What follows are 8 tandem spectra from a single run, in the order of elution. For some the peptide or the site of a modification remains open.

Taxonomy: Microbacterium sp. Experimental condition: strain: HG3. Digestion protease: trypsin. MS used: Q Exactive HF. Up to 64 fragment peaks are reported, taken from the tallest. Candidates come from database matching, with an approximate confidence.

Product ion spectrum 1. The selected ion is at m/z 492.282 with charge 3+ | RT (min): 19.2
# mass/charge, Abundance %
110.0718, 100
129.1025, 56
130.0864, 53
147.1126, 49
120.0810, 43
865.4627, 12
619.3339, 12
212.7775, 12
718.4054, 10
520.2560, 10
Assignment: HRPEVVFHAAALK - 90%
Bond coverage: 5 of 12 | Observed mass: 1473.824 Da
Fragment matches: 110.0718 = Imm-H, 120.0810 = Imm-F, 129.1025 = y1-H2O, 130.0864 = y1-NH3, 147.1126 = y1, 520.2560 = b4, 619.3339 = b5, 718.4054 = b6, 865.4627 = b7

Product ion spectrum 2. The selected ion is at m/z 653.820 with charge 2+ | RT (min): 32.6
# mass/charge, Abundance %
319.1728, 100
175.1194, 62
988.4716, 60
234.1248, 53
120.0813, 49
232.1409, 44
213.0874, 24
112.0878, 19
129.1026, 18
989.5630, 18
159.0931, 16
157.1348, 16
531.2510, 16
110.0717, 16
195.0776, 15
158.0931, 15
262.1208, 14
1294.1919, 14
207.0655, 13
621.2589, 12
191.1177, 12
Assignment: NFWTARPDGSR - 90%
Bond coverage: 4 of 10 | Observed mass: 1305.625 Da
Fragment matches: 112.0878 = Imm-R-NH3, 120.0813 = Imm-F, 158.0931 = y1-NH3, 159.0931 = Imm-W, 175.1194 = y1, 213.0874 = int(PD), 234.1248 = a2, 262.1208 = b2, 319.1728 = y3, 531.2510 = y5, 988.4716 = b8

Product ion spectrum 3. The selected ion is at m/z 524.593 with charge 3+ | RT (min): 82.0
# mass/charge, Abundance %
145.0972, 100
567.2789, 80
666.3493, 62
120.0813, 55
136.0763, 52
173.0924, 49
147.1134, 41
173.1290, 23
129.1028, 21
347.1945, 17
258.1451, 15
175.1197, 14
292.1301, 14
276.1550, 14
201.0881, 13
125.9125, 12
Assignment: TASSMIDTVVGYAEK - 80%; TAASM[+15.9949]IDTVVGYAEK - 10%
More than one sequence is compatible with the scan.
Observed mass: 1570.757 Da
Fragment matches for the first candidate: 129.1028 = y1-H2O, 136.0763 = Imm-Y, 145.0972 = a2, 147.1134 = y1, 173.0924 = b2, 201.0881 = int(AE), 258.1451 = y2-H2O, 276.1550 = y2, 292.1301 = int(GYA), 347.1945 = y3, 567.2789 = y5, 666.3493 = y6

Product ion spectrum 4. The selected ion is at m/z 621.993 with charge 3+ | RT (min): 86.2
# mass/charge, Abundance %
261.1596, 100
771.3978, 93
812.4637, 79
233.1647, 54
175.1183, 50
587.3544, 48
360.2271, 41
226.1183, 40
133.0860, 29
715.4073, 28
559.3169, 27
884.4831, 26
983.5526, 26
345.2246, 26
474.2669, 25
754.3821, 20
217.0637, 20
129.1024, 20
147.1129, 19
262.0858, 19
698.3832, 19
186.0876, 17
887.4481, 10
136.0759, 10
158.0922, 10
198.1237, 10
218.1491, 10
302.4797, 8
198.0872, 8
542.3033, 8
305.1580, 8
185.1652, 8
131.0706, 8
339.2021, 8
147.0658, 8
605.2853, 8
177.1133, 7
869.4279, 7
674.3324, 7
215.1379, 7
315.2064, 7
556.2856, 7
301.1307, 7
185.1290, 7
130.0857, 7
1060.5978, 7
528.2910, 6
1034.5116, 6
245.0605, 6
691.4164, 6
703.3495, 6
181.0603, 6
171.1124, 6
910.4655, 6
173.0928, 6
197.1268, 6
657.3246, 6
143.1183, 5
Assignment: LASHFFTTFPQLEGLR - 90%
Bond coverage: 10 of 15 | Observed mass: 1862.957 Da
Fragment matches: 158.0922 = y1-NH3, 175.1183 = y1, 185.1290 = b2, 339.2021 = int(PQL), 345.2246 = y3, 474.2669 = y4, 528.2910 = a5, 556.2856 = b5, 587.3544 = y5, 698.3832 = y6-NH3, 703.3495 = b6, 715.4073 = y6, 812.4637 = y7, 887.4481 = b8-H2O, 1034.5116 = b9-H2O, 1060.5978 = y9
Probable second peptide in the scan: FLVLPDGDVLR/2 at m/z 622.36, with 261.1596 = b2, 360.2271 = b3, 559.3169 = y5, 771.3978 = y7, 884.4831 = y8, 983.5526 = y9

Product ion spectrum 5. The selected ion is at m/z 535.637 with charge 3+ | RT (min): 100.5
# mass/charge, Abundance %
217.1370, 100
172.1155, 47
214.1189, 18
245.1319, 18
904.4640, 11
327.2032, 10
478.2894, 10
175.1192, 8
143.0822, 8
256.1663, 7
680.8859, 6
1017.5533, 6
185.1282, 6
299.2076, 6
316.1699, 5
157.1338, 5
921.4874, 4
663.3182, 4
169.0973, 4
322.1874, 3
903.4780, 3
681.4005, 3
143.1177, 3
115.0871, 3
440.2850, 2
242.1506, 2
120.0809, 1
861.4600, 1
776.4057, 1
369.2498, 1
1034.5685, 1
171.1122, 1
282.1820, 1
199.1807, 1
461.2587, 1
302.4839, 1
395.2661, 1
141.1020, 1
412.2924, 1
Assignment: MIAAALLGALSDRFR - 99%
Bond coverage: 7 of 14 | Observed mass: 1603.889 Da
Fragment matches: 115.0871 = int(AA-CO), 120.0809 = Imm-F, 143.0822 = int(AA), 143.1177 = int(LG-CO), 157.1338 = int(IA-CO), 171.1122 = int(LG), 175.1192 = y1, 185.1282 = int(IA), 214.1189 = int(AAA), 217.1370 = a2, 242.1506 = int(LGA), 245.1319 = b2, 256.1663 = int(IAA), 316.1699 = b3, 322.1874 = y2, 327.2032 = int(IAAA), 369.2498 = int(AALL), 461.2587 = y3-NH3, 478.2894 = y3, 663.3182 = y5-NH3, 680.8859 = y13++, 776.4057 = y6-NH3, 903.4780 = y8-H2O, 904.4640 = y8-NH3, 921.4874 = y8, 1017.5533 = y9-NH3, 1034.5685 = y9

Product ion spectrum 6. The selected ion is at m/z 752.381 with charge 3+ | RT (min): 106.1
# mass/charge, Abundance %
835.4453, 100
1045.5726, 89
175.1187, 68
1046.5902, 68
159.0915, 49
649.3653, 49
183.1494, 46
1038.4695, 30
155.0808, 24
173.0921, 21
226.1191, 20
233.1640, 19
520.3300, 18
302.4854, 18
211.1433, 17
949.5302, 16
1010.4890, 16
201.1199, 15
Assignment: ATPGADEREPWPLWEVFVR - 90%
Bond coverage: 5 of 18 | Observed mass: 2254.121 Da
Fragment matches: 155.0808 = b2-H2O, 159.0915 = Imm-W, 173.0921 = b2, 175.1187 = y1, 183.1494 = int(PL-CO), 211.1433 = int(PL), 226.1191 = int(PGA), 649.3653 = y5, 835.4453 = y6, 1045.5726 = y8

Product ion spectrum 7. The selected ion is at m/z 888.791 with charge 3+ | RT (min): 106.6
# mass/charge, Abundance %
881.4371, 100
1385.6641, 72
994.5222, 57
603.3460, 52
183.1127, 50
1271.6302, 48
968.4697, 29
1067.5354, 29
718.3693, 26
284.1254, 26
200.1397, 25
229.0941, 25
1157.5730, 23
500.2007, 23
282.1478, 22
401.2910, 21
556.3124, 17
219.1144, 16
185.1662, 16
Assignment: QVAGISPADEVLVNGGYLYDSDLIR - 90%
Bond coverage: 11 of 24 | Observed mass: 2663.351 Da
Fragment matches: 200.1397 = a2, 229.0941 = int(NGG), 282.1478 = b3-NH3, 284.1254 = int(PAD), 401.2910 = y3, 556.3124 = b6, 603.3460 = y5, 718.3693 = y6, 881.4371 = y7, 968.4697 = b10, 994.5222 = y8, 1067.5354 = b11, 1157.5730 = y9, 1271.6302 = y11, 1385.6641 = y12

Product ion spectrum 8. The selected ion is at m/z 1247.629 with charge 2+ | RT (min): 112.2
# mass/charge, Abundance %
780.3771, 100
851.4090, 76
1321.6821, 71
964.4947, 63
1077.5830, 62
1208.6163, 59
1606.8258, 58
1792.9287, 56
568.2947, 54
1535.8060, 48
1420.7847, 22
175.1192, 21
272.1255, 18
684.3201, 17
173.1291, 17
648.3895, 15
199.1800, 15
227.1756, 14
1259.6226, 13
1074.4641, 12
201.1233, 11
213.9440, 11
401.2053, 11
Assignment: TVAEATEWADVIMILAPDQHQR - 99%
Bond coverage: 14 of 21 | Observed mass: 2493.243 Da
Fragment matches: 173.1291 = a2, 175.1192 = y1, 199.1800 = int(IL-CO), 201.1233 = b2, 227.1756 = int(IL), 272.1255 = int(AEA), 401.2053 = b4, 568.2947 = y4, 684.3201 = b7-H2O, 780.3771 = y6, 851.4090 = y7, 964.4947 = y8, 1074.4641 = b10, 1077.5830 = y9, 1208.6163 = y10, 1321.6821 = y11, 1420.7847 = y12, 1535.8060 = y13, 1606.8258 = y14, 1792.9287 = y15